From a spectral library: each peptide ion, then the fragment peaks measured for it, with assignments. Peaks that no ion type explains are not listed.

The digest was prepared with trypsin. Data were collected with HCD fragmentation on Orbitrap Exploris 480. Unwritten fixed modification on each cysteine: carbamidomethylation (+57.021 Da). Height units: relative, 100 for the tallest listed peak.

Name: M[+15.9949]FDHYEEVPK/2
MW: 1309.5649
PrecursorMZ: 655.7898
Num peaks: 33
110.071 8 imm H
129.102 31 y1-H2O
130.086 5 y1-NH3
147.113 18 y1
226.155 20 y2-H2O
244.166 100 y2
267.117 8 a2
295.111 4 b2
343.234 6 y3
410.138 3 b3
451.224 5 y7^2
483.199 4 b4-CH4SO
484.676 3 b7^2
508.737 3 y8^2
519.202 5 a4
547.197 9 b4
559.214 4 internal HYEE
623.790 12 precursor-CH4SO^2
646.258 5 b5-CH4SO
682.264 5 a5
710.260 6 b5
764.382 7 y6
775.304 6 b6-CH4SO
839.302 11 b6
901.440 4 y7
904.346 19 b7-CH4SO
940.349 5 a7
950.333 3 b7-H2O
968.344 36 b7
1003.415 13 b8-CH4SO
1016.471 5 y8
1039.418 7 a8
1067.413 21 b8
Match confidence: almost certain

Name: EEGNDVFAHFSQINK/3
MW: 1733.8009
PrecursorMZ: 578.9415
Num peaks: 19
110.071 41 imm H
120.081 100 imm F
129.102 78 y1-H2O
130.086 24 y1-NH3
147.113 42 y1
231.098 41 a2
241.082 53 b2-H2O
261.156 43 y2
287.098 23 internal GND
437.232 42 y7^2
472.751 19 y8^2
527.172 20 b5-H2O
546.285 37 y9^2
589.331 25 y5
595.819 19 y10^2
736.398 43 y6
873.457 31 y7
944.496 26 y8
1091.561 17 y9
Match confidence: almost certain

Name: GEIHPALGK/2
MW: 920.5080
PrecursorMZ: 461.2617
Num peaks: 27
110.071 80 imm H
129.102 100 y1-H2O
130.086 19 y1-NH3
141.102 5 internal PA-CO
147.113 22 y1
159.076 15 a2
169.097 16 internal PA
186.124 9 y2-H2O
187.071 17 b2
204.134 24 y2
223.156 7 internal IH-CO
235.119 8 internal HP
251.151 13 internal IH
282.182 10 internal PAL
311.688 14 y6^2
317.219 17 y3
339.203 6 internal PALG
368.230 5 y7^2
388.256 14 y4
409.220 18 a4
419.241 4 internal IHPA
437.214 22 b4
485.308 87 y5
605.304 11 b6
622.367 19 y6
718.387 5 b7
735.451 7 y7
Match confidence: almost certain